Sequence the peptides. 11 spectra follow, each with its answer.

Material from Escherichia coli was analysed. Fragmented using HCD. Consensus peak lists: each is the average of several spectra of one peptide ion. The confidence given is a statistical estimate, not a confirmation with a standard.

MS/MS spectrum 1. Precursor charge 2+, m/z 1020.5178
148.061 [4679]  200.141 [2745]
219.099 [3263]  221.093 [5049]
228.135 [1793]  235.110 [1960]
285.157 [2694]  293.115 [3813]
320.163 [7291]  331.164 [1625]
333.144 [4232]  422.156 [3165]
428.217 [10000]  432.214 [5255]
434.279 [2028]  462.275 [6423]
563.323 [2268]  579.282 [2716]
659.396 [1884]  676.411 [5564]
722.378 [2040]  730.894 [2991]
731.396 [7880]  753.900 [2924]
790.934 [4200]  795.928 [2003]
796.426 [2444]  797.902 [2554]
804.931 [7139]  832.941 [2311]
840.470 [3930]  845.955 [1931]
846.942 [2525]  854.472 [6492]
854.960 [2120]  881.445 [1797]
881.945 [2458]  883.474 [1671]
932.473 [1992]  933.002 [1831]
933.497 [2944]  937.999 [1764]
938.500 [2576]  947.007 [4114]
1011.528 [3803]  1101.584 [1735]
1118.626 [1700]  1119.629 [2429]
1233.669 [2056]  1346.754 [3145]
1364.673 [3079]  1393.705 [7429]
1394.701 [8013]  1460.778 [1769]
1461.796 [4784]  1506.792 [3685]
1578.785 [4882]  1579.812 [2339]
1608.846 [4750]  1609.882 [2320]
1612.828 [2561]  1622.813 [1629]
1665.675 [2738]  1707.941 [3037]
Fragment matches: 148.061 -> y1; 219.099 -> y2; 333.144 -> y4; 432.214 -> y5; 579.282 -> y6; 1364.673 -> y13; 1578.785 -> y15; 200.141 -> b2; 462.275 -> b4; 563.323 -> b5; 676.411 -> b6; 1118.626 -> b10; 1233.669 -> b11; 1346.754 -> b12; 1461.796 -> b13; 731.396 -> b13²⁺; 1608.846 -> b14; 804.931 -> b14²⁺; 1707.941 -> b15; 854.472 -> b15²⁺; 947.007 -> b18²⁺; 659.396 -> b6-NH3; 1101.584 -> b10-NH3; 722.378 -> b13-H2O²⁺; 795.928 -> b14-H2O²⁺; 796.426 -> b14-NH3²⁺; 845.955 -> b15-NH3²⁺; 937.999 -> b18-H2O²⁺; 938.500 -> b18-NH3²⁺; 434.279 -> a4; 1011.528 -> p-H2O²⁺; 235.110 -> internal AY; 285.157 -> internal VGGA; 854.960 -> b15²⁺+i; 1579.812 -> y15+i
What it could be:
  KAYVTLKEGQN(deam)LDFVGGAE - confident
Share of listed intensity explained: 55%; Backbone bonds with an ion: 12 of 18; Protein's organism: Escherichia coli

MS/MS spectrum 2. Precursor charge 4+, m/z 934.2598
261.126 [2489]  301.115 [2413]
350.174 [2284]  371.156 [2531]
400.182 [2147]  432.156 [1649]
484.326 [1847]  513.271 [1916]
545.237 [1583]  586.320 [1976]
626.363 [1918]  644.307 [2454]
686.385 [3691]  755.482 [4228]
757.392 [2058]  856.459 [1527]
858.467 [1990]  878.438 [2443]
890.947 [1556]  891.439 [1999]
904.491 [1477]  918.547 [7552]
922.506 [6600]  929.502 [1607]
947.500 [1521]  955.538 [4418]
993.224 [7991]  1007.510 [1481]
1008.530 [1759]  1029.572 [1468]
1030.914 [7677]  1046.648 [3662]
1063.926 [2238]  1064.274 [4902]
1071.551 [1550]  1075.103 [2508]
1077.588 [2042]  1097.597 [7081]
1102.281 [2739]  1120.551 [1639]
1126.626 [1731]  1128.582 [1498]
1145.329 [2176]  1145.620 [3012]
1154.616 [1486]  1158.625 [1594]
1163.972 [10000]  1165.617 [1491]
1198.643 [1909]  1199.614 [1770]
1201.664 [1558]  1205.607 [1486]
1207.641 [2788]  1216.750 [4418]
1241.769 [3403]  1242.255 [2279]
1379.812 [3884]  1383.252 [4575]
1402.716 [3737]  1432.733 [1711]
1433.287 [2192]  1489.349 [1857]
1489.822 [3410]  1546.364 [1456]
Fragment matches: 484.326 -> y4; 755.482 -> y7; 918.547 -> y8; 1046.648 -> y9; 1216.750 -> y11; 1379.812 -> y12; 1075.103 -> y19²⁺; 1383.252 -> y24²⁺; 922.506 -> y24³⁺; 955.538 -> y25³⁺; 1489.349 -> y26²⁺; 993.224 -> y26³⁺; 1030.914 -> y27³⁺; 1063.926 -> y28³⁺; 1102.281 -> y29³⁺; 1163.972 -> y32³⁺; 1207.641 -> y33³⁺; 545.237 -> b6; 644.307 -> b7; 757.392 -> b8; 301.115 -> internal GGAD; 1064.274 -> y28³⁺+i
What it could be:
  IMGGADVILVPSRFEPC(cam)GLTQLYGLKYGTLPLVR - fairly confident
Share of listed intensity explained: 51%; Backbone bonds with an ion: 15 of 33; Protein's organism: Escherichia coli

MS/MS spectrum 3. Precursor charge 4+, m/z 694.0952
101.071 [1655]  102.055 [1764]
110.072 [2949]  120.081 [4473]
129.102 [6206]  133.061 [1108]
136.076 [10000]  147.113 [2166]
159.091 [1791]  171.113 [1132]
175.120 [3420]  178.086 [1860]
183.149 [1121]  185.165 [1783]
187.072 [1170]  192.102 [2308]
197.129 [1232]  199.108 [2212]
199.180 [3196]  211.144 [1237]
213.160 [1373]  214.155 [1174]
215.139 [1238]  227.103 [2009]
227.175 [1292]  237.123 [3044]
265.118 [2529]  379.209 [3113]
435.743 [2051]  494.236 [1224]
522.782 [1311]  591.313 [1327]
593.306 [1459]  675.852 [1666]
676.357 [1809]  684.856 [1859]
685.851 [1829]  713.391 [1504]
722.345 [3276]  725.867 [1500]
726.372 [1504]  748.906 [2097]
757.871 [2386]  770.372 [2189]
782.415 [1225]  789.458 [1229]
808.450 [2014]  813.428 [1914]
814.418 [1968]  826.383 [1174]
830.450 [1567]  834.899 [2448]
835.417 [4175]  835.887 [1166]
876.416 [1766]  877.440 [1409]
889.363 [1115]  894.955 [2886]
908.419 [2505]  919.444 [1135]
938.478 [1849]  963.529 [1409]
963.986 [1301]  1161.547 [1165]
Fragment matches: 175.120 -> y1; 522.782 -> y8²⁺; 591.313 -> y9²⁺; 757.871 -> y11²⁺; 814.418 -> y12²⁺; 963.986 -> y15²⁺; 227.175 -> b2; 725.867 -> y11-CH4SO²⁺; 782.415 -> y12-CH4SO²⁺; 199.180 -> a2; 102.055 -> imm. E; 110.072 -> imm. H; 120.081 -> imm. F; 136.076 -> imm. Y; 159.091 -> imm. W; 726.372 -> y11-CH4SO²⁺+i
What it could be:
  IIPESFC(cam)GEIIWM(ox)HPENRPYLR - fairly confident
Share of listed intensity explained: 31%; Backbone bonds with an ion: 7 of 21

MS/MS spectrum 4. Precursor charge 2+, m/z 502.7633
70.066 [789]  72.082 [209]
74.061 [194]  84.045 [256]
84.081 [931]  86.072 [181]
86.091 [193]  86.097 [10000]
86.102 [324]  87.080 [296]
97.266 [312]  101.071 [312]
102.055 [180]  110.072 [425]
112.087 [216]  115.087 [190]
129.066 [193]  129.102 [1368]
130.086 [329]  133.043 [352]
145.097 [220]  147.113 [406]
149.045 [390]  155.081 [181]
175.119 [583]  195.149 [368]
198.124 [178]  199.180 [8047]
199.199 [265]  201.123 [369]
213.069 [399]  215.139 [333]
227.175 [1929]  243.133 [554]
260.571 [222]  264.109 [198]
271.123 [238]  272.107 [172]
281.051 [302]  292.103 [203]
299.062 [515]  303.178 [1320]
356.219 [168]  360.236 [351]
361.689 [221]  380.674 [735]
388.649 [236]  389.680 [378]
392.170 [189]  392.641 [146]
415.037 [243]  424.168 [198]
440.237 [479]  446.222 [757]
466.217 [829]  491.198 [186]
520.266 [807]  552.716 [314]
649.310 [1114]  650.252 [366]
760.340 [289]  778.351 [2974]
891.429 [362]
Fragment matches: 147.113 -> y1; 360.236 -> y3; 520.266 -> y4; 649.310 -> y5; 778.351 -> y6; 389.680 -> y6²⁺; 891.429 -> y7; 446.222 -> y7²⁺; 227.175 -> b2; 356.219 -> b3; 129.102 -> y1-H2O; 130.086 -> y1-NH3; 760.340 -> y6-H2O; 380.674 -> y6-H2O²⁺; 199.180 -> a2; 215.139 -> internal IE-CO; 243.133 -> internal IE; 84.045 -> imm. E-H2O; 84.081 -> imm. K-NH3; 86.097 -> imm. L/I; 102.055 -> imm. E; 112.087 -> imm. R-NH3; 133.043 -> imm. C(cam)
What it could be:
  IIEEC(cam)GRK - confident
Share of listed intensity explained: 71%; Backbone bonds with an ion: 6 of 7; Protein's organism: Escherichia coli

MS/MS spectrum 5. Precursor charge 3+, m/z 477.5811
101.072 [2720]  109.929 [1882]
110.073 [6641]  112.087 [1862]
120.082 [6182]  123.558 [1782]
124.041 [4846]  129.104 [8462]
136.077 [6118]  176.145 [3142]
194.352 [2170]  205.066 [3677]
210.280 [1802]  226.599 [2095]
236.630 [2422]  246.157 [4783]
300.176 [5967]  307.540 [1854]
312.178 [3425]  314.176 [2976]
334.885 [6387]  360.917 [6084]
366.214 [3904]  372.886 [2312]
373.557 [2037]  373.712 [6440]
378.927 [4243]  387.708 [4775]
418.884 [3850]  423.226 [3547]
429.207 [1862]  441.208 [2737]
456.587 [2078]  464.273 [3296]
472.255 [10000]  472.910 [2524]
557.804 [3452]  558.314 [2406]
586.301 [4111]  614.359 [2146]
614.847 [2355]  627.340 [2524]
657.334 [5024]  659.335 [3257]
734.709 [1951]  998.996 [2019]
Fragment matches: 246.157 -> y2; 472.255 -> y4; 236.630 -> y4²⁺; 586.301 -> y5; 657.334 -> y6; 659.335 -> y11²⁺; 464.273 -> b4; 627.340 -> b5; 314.176 -> b5²⁺; 387.708 -> b6²⁺; 423.226 -> b7²⁺; 110.073 -> imm. H; 112.087 -> imm. R-NH3; 120.082 -> imm. F; 136.077 -> imm. Y
What it could be:
  IGRHYFANPEAR - confident
Share of listed intensity explained: 40%; Backbone bonds with an ion: 7 of 11; Protein's organism: Escherichia coli

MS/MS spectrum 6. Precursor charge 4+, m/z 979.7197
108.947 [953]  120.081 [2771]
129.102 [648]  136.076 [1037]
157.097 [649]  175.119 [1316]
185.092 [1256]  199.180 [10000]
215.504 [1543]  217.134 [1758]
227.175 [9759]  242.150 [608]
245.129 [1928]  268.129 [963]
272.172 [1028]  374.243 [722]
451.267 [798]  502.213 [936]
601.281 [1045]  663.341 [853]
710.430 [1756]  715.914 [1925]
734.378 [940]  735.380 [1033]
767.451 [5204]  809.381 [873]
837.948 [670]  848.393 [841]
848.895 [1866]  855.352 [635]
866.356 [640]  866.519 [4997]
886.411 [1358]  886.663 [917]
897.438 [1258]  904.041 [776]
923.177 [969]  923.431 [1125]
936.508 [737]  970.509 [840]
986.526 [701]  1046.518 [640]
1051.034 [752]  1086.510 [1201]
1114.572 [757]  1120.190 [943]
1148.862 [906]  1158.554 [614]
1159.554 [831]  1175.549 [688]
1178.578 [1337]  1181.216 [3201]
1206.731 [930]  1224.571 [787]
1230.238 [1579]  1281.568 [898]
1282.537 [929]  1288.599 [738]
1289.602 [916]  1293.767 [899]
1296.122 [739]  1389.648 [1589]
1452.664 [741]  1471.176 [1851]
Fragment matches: 175.119 -> y1; 272.172 -> y2; 710.430 -> y6; 767.451 -> y7; 866.519 -> y8; 1296.122 -> y22²⁺; 1086.510 -> y28³⁺; 1120.190 -> y29³⁺; 886.411 -> y31⁴⁺; 923.177 -> y32⁴⁺; 227.175 -> b2; 374.243 -> b3; 199.180 -> a2; 129.102 -> internal VG-CO; 157.097 -> internal VG; 185.092 -> internal PS; 217.134 -> internal FP-CO; 245.129 -> internal FP; 502.213 -> internal PSTSE; 601.281 -> internal PSTSEV; 120.081 -> imm. F; 136.076 -> imm. Y; 886.663 -> y31⁴⁺+i; 923.431 -> y32⁴⁺+i
What it could be:
  IIFPSTSEVYGMC(cam)SDKYFDEDHSN(deam)LIVGPVNKPR - fairly confident
Share of listed intensity explained: 57%; Backbone bonds with an ion: 10 of 33; Protein's organism: Escherichia coli

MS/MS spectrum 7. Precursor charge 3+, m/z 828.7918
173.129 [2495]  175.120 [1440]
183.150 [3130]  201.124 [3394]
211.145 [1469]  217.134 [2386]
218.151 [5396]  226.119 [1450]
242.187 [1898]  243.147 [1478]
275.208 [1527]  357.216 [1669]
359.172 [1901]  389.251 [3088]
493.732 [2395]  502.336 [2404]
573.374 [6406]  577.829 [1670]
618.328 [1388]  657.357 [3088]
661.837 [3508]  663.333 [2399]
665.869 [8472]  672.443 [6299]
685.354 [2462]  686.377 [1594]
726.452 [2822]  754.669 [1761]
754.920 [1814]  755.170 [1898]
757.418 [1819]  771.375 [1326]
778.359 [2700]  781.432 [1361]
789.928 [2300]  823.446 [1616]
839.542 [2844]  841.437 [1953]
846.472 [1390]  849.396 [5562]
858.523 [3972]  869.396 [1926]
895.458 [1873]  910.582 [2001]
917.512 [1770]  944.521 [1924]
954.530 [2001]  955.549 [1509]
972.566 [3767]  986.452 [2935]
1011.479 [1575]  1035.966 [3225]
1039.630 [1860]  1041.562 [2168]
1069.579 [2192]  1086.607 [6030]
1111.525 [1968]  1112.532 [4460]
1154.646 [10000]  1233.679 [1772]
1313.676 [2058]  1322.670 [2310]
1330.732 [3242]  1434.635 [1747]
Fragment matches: 275.208 -> y2; 389.251 -> y3; 502.336 -> y4; 573.374 -> y5; 672.443 -> y6; 858.523 -> y7; 972.566 -> y8; 1086.607 -> y9; 1233.679 -> y10; 1330.732 -> y11; 665.869 -> y11²⁺; 201.124 -> b2; 726.452 -> b7; 839.542 -> b8; 910.582 -> b9; 1039.630 -> b10; 1154.646 -> b11; 577.829 -> b11²⁺; 955.549 -> y8-NH3; 1069.579 -> y9-NH3; 657.357 -> y11-NH3²⁺; 173.129 -> a2; 243.147 -> internal NK; 357.216 -> internal SLGV; 359.172 -> internal PFN
What it could be:
  ISLGVKQLAEDPFNNWVALNKK - confident
Share of listed intensity explained: 49%; Backbone bonds with an ion: 15 of 21; Protein's organism: Escherichia coli

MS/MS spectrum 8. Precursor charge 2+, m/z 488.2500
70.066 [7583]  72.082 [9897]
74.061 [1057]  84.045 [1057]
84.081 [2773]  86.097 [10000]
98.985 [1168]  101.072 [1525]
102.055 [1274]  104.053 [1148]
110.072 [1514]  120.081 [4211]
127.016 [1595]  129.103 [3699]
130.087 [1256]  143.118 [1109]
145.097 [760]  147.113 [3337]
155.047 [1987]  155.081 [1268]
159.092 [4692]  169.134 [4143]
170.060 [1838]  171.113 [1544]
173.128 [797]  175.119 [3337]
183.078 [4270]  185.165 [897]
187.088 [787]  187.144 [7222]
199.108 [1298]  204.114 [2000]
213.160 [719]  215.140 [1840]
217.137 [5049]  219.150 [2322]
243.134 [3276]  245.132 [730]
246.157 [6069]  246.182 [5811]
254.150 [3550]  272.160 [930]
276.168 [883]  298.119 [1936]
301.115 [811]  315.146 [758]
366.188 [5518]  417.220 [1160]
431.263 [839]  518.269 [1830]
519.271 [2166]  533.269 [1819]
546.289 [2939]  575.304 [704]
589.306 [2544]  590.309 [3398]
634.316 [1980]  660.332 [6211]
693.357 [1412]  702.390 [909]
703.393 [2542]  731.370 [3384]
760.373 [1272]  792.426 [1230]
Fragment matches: 175.119 -> y1; 246.157 -> y2; 533.269 -> y5; 634.316 -> y6; 731.370 -> y7; 366.188 -> y7²⁺; 245.132 -> b2; 217.137 -> a2; 70.066 -> imm. P; 74.061 -> imm. T; 86.097 -> imm. L/I; 104.053 -> imm. M
What it could be:
  IMPTATN(deam)AR - confident
Share of listed intensity explained: 28%; Backbone bonds with an ion: 5 of 8; Protein's organism: Escherichia coli

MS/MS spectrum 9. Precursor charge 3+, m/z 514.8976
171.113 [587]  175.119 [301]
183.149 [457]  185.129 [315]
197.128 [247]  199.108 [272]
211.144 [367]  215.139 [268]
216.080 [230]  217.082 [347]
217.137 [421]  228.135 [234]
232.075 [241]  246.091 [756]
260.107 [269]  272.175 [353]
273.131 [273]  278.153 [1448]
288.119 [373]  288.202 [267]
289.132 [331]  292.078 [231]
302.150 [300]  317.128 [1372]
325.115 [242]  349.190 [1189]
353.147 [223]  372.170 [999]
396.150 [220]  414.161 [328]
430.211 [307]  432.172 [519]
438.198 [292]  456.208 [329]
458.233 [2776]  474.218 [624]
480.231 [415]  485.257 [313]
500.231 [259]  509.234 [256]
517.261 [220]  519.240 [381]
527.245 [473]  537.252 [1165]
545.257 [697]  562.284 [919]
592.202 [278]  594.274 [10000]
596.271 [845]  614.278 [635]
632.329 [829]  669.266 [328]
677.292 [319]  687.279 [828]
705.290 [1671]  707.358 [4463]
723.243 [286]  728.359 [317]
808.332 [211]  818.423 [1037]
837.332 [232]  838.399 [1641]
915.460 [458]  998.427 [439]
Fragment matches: 278.153 -> y2; 349.190 -> y3; 480.231 -> y4; 537.252 -> y5; 594.274 -> y6; 707.358 -> y7; 838.399 -> y8; 998.427 -> y9; 171.113 -> b2; 474.218 -> b5; 545.257 -> b6; 705.290 -> b7; 456.208 -> b5-H2O; 527.245 -> b6-H2O; 687.279 -> b7-H2O; 517.261 -> a6; 677.292 -> a7; 217.082 -> internal SE; 228.135 -> internal LGG; 232.075 -> internal AC(cam); 246.091 -> internal GGM; 260.107 -> internal GMA; 288.119 -> internal SEA; 292.078 -> internal C(cam)M; 302.150 -> internal MLG; 317.128 -> internal GGMA
What it could be:
  IGSSEAC(cam)MLGGMAMK - confident
Share of listed intensity explained: 64%; Backbone bonds with an ion: 10 of 14

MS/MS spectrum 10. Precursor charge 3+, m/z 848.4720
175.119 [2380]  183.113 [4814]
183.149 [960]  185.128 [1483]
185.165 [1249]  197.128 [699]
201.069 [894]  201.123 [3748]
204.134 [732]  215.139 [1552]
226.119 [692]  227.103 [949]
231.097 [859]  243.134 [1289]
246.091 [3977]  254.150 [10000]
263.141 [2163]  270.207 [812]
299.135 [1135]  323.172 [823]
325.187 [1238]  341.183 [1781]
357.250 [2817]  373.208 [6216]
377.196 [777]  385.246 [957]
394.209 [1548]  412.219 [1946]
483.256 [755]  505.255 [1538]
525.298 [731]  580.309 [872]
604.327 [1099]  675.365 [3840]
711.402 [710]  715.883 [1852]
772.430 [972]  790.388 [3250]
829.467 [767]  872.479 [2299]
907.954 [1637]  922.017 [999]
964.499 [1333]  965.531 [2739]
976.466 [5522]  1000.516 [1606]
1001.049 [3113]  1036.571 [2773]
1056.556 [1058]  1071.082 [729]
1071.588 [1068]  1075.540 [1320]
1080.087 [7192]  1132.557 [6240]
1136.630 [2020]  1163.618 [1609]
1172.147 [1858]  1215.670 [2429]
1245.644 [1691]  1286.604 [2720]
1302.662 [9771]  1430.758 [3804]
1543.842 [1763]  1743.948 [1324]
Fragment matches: 175.119 -> y1; 377.196 -> y3; 505.255 -> y4; 604.327 -> y5; 675.365 -> y6; 790.388 -> y7; 976.466 -> y8; 1075.540 -> y9; 1132.557 -> y10; 1245.644 -> y11; 1302.662 -> y12; 1430.758 -> y13; 715.883 -> y13²⁺; 1543.842 -> y14; 772.430 -> y14²⁺; 1743.948 -> y16; 872.479 -> y16²⁺; 922.017 -> y17²⁺; 965.531 -> y18²⁺; 1001.049 -> y19²⁺; 1036.571 -> y20²⁺; 1080.087 -> y21²⁺; 1136.630 -> y22²⁺; 1172.147 -> y23²⁺; 1215.670 -> y24²⁺; 201.123 -> b2; 385.246 -> b4; 1071.082 -> y21-H2O²⁺; 183.113 -> b2-H2O; 254.150 -> b3-H2O; 525.298 -> b6-H2O; 357.250 -> a4; 185.128 -> internal AI; 1071.588 -> y21-H2O²⁺+i
What it could be:
  ISAISAASVSLLKGLGVWDAVQAMR - confident
Share of listed intensity explained: 69%; Backbone bonds with an ion: 22 of 24; Protein's organism: Escherichia coli

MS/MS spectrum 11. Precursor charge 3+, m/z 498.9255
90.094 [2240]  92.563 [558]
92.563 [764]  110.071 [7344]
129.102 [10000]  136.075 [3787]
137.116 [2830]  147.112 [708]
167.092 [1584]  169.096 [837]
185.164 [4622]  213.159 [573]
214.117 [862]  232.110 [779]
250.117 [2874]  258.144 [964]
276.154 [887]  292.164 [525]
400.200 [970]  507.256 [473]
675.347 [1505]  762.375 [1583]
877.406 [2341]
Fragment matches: 147.112 -> y1; 276.154 -> y2; 507.256 -> y4; 675.347 -> y6; 762.375 -> y7; 877.406 -> y8; 213.159 -> b2; 129.102 -> y1-H2O; 258.144 -> y2-H2O; 185.164 -> a2; 400.200 -> internal PACK; 136.075 -> imm. Y
What it could be:
  IVNYKDSPACKEK - confident
Share of listed intensity explained: 57%; Backbone bonds with an ion: 7 of 12; Protein's organism: Escherichia coli